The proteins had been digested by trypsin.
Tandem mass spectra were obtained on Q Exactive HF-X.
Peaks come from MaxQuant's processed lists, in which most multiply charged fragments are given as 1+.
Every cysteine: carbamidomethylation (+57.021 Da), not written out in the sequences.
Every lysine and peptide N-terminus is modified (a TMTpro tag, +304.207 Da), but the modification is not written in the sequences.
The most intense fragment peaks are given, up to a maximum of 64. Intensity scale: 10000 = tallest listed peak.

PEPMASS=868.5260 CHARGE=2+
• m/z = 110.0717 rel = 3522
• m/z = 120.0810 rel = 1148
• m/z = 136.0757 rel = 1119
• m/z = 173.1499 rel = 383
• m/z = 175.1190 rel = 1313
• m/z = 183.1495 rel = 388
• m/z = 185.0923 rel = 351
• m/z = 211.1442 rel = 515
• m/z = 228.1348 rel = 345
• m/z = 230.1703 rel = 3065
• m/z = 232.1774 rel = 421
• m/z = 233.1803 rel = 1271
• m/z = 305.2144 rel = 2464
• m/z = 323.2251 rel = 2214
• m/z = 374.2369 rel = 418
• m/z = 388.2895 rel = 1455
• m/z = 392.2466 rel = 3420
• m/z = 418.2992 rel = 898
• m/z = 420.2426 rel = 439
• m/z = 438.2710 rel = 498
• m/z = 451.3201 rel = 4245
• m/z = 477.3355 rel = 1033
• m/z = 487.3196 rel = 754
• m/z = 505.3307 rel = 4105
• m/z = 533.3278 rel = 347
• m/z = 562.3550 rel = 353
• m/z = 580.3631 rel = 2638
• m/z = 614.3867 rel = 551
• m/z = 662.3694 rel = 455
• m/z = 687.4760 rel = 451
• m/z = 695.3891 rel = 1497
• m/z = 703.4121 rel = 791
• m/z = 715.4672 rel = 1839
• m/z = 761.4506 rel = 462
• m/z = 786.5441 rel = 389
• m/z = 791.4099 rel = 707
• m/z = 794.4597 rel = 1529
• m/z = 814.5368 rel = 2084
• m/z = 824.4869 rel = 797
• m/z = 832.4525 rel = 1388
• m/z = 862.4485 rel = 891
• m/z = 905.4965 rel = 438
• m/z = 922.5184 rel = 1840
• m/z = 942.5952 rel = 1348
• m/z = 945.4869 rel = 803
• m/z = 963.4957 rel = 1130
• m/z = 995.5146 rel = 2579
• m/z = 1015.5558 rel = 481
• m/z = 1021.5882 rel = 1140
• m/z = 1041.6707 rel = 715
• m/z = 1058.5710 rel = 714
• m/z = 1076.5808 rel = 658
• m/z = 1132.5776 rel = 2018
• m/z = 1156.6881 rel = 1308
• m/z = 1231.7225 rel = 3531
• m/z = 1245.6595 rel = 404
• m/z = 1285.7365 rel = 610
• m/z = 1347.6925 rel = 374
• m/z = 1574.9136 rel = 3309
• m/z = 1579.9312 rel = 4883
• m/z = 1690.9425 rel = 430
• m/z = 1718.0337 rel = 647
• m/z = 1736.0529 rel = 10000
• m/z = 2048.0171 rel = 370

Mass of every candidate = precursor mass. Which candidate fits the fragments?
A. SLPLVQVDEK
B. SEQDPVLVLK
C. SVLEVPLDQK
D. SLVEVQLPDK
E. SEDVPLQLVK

Best fit: A
Tally of matched b and y ions: 15 for A, 3 for B, 3 for C, 5 for D and 4 for E.

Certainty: 99%
Matched peaks:
1736.0529  precursor
451.3201  y1
505.3307  b2
1231.7225  y8
392.2466  b1
580.3631  y2
305.2144  whole tag
814.5368  b5
922.5184  y5
715.4672  b4
794.4597  y4
695.3891  y3
942.5952  b6
1156.6881  b8
1021.5882  y6
477.3355  a2
487.3196  b2-H2O
1041.6707  b7
1285.7365  b9
438.2710  internal PLVQ
687.4760  a4
905.4965  y5-NH3
786.5441  a5
562.3550  y2-H2O